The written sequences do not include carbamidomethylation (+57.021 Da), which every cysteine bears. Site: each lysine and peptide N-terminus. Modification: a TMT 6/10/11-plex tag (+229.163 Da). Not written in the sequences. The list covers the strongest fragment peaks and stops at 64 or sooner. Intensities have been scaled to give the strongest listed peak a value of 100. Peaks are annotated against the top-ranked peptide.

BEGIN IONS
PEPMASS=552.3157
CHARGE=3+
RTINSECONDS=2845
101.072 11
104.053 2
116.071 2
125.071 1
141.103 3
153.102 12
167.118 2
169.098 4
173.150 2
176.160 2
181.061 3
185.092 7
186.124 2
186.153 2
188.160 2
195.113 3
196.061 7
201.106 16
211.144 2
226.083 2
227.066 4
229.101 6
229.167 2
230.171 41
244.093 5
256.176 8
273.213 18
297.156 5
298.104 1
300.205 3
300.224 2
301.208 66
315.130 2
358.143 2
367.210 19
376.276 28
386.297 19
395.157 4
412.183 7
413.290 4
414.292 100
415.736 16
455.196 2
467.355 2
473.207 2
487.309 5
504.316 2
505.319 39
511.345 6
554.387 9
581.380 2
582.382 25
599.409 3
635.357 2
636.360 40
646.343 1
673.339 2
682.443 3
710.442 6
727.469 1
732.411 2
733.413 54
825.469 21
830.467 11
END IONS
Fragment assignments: {"y1": 376.276, "y2": 505.319, "y3": 636.360, "y4": 733.413, "y4(2+)": 367.210, "y5": 830.467, "y5(2+)": 415.736, "b1": 301.208, "b2": 414.292, "b3": 511.345, "b4": 582.382, "b5": 710.442, "b6": 825.469, "y2-18": 487.309, "a1": 273.213, "a2": 386.297, "a4": 554.387, "a5": 682.443, "int(PA-28)": 141.103, "int(PP-28)": 167.118, "int(PA)": 169.098, "int(PP)": 195.113, "int(PM-28)": 201.106, "int(LP)": 211.144, "int(PM)": 229.101, "int(QD)": 244.093, "int(PAQ)": 297.156, "int(AQD)": 315.130, "int(PME)": 358.143, "int(PAQD)": 412.183, "int(PPME)": 455.196, "Imm-Q": 101.072, "Imm-M": 104.053, "cleaved tag": 230.171}
Proposed sequence: ALPAQDPPMEK, probability 99%
Modifications: only the fixed ones
Calculated mass: 1653.9166 Da
Precursor mass error: +5.2 ppm
Explained intensity: 87%
Bond coverage: 10 of 10
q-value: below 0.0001

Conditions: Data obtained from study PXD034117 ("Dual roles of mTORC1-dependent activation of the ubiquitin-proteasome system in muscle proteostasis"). Organism: Mus musculus. Experimental condition: material: skeletal muscle. The digest was prepared with trypsin. Data were collected on Q Exactive HF.